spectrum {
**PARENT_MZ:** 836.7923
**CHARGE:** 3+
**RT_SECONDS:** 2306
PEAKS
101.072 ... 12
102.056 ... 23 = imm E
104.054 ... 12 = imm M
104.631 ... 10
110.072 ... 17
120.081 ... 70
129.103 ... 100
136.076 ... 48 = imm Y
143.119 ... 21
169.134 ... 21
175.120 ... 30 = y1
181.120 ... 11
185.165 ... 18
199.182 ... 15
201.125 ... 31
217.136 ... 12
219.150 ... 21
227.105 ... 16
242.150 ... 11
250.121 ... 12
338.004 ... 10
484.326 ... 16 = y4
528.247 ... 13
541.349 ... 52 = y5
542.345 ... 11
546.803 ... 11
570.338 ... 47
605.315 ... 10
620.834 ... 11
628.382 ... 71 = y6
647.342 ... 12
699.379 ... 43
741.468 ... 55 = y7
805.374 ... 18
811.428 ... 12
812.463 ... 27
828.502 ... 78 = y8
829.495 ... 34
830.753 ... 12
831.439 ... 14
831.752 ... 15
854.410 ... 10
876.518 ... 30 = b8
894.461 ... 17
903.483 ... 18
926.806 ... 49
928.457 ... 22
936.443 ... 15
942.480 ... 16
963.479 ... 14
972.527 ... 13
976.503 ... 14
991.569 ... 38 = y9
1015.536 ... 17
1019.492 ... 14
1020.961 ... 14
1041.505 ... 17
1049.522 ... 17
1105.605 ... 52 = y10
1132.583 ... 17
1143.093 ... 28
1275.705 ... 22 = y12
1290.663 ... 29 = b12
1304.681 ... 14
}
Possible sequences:
#1 TKYVGIITPEMGINYSLSGPVLR | 0.98
Modifications: none
Monoisotopic mass: 2507.3458 Da
Error: +3.7 ppm
Explained intensity: 35%
Bond coverage: 11 of 22
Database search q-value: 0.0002
Source protein: NADH-quinone oxidoreductase subunit D (nuoD, A0A1M6KVT4)
Residues: 198-220
Observed mass: 2507.355 Da
Order taken from the database: T1-T8, P9-M11, P20-L22

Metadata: Organism(s): Desulfofundulus sp. TPOSR. Proteins were proteolysed with trypsin. Tandem mass spectra were obtained on Orbitrap Exploris 480 by means of HCD fragmentation.